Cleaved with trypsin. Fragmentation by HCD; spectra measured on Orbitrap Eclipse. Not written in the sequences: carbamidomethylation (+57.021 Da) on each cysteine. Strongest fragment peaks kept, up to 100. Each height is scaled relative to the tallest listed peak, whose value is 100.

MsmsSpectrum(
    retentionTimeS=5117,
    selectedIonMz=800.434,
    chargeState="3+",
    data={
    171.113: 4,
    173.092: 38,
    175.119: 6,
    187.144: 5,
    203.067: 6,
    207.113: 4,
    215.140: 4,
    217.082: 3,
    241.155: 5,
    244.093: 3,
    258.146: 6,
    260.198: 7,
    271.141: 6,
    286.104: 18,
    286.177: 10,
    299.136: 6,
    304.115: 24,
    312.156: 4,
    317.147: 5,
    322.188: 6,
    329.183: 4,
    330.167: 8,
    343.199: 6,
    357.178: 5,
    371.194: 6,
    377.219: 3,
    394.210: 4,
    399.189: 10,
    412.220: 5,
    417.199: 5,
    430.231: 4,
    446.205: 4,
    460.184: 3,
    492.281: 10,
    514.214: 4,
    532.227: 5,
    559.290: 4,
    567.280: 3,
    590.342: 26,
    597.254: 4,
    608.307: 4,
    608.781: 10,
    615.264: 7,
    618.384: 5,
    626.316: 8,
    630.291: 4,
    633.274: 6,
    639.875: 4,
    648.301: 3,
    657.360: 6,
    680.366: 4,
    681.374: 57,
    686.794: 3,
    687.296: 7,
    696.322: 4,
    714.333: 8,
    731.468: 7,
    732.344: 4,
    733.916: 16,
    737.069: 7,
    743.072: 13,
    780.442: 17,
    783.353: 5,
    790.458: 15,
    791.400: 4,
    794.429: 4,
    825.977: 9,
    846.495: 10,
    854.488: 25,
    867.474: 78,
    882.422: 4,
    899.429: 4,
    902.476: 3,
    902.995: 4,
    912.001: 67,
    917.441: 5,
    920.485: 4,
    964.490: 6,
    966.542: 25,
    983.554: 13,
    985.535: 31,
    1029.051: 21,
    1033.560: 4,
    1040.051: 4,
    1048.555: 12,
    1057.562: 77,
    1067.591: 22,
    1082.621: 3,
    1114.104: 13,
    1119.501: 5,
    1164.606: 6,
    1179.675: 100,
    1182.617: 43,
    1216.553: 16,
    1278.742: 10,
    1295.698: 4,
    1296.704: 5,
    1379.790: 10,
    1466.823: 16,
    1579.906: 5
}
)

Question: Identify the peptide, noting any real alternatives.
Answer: TAIGSFN[+0.9840]GALSTVPVHDLGTTVIK
Confidence in the match: very high, 99%
Other contenders: nothing close

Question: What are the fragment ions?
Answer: [(171.113, "int IG"), (173.092, "b2"), (244.093, "int N[+0.9840]GA"), (258.146, "int IGS"), (260.198, "y2"), (286.177, "b3"), (329.183, "int AIGS"), (343.199, "b4"), (357.178, "int N[+0.9840]GAL"), (412.220, "b5-H2O"), (430.231, "b5"), (492.281, "y9^2"), (559.290, "b6-H2O"), (590.342, "y11^2"), (618.384, "y6"), (639.875, "y12^2"), (731.468, "y7"), (733.916, "y14^2"), (743.072, "y22^3"), (790.458, "y15^2"), (794.429, "prec-H2O^3"), (825.977, "y16^2"), (846.495, "y8"), (854.488, "y17^2"), (902.995, "y18-H2O^2"), (912.001, "y18^2"), (983.554, "y9"), (985.535, "y19^2"), (1029.051, "y20^2"), (1048.555, "y21-H2O^2"), (1057.562, "y21^2"), (1082.621, "y10"), (1114.104, "y22^2"), (1179.675, "y11"), (1278.742, "y12"), (1379.790, "y13"), (1466.823, "y14"), (1579.906, "y15")]